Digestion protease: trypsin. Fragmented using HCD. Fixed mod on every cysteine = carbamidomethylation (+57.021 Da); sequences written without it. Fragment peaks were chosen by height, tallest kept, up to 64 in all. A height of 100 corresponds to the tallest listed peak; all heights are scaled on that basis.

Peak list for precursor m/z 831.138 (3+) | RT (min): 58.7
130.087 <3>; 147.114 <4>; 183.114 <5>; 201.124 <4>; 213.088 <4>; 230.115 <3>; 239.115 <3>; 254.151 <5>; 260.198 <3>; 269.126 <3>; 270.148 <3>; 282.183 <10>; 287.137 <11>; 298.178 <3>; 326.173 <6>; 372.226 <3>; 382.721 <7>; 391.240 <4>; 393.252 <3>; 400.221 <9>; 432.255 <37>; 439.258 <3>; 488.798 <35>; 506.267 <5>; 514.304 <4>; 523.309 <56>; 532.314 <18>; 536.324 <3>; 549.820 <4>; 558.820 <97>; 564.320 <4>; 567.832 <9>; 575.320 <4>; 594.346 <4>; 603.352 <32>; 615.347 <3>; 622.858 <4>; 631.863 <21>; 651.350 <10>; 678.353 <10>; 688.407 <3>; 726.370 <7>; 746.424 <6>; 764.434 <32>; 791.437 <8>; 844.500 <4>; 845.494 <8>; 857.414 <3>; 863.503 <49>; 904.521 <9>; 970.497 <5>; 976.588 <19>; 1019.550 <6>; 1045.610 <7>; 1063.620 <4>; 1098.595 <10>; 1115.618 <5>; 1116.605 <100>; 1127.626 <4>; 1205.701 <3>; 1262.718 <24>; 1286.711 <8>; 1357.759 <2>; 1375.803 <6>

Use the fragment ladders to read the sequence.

Since the precursor at m/z 831.138 has charge 3+, its neutral mass is 2490.392 Da.

y ions read from the C-terminal end; the starting point is water plus a proton (19.018):
y1 147.114: +128.096 = K
y2 260.198: +113.084 = L/I
y3 391.240: +131.042 = M
y4 506.267: +115.027 = D
y6 678.353: +172.086 = possibly A + T (order not shown)
y7 791.437: +113.084 = L/I
y8 904.521: +113.084 = L/I
y9 1019.550: +115.029 = possibly D
y10 1116.605: +97.055 = P
y12 1286.711: +170.106 = possibly A + V, or G + L/I (order not shown)
y13 1357.759: +71.048 = A
MH+ minus the last y ion: 1133.64 = an unresolved gap

Series: b; read from: N-terminus; start: a proton (1.007):
b2 239.115: +238.108 = possibly H + T (order not shown)
b? 536.324: +297.209 = an unresolved gap
b? 651.350: +115.026 = D
b? 764.434: +113.084 = L/I
b? 863.503: +99.069 = V
b? 976.588: +113.085 = L/I
b? 1063.620: +87.032 = S
b? 1205.701: +142.081 = possibly A + A
b? 1262.718: +57.017 = G
b? 1375.803: +113.085 = L/I

The complement of y 1357.759 lies 71.03 from b 1063.620: A

From these steps alone: [238.108 Da][297.209 Da]DLVLSAAGLP[115.029 Da]LL[172.086 Da]DMLK. L = Leu or Ile.

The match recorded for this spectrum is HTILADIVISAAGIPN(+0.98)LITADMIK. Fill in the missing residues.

- HT: calculated 238.107, observed 238.108
- ILA: calculated 297.205, observed 297.209
- N(+0.98): calculated 115.027, observed 115.029
- TA: calculated 172.085, observed 172.086
Peptide mass: 2490.377 Da (calculated).

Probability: 99%
Peak assignments:
130.09,y1-NH3
147.11,y1
183.11,int(IS-H2O)
201.12,int(IS)
213.09,int(PN(+0.98))
230.12,int(SAA)
239.12,b2
260.20,y2
287.14,int(SAAG)
326.17,int(IPN(+0.98))
382.72,b7 2+
391.24,y3
432.26,b8 2+
439.26,int(IPN(+0.98)L)
488.80,b9 2+
506.27,y4
523.31,b10-H2O 2+
532.31,b10 2+
536.32,b5
567.83,b11 2+
594.35,b12-H2O 2+
603.35,b12 2+
615.35,y11 2+
622.86,b13-H2O 2+
631.86,b13 2+
651.35,b6
678.35,y6
688.41,b14 2+
746.42,b7-H2O
764.43,b7
791.44,y7
845.49,b8-H2O
863.50,b8
904.52,y8
976.59,b9
1019.55,y9
1045.61,b10-H2O
1063.62,b10
1098.60,y10-H2O
1116.61,y10
1205.70,b12
1262.72,b13
1286.71,y12
1357.76,y13
1375.80,b14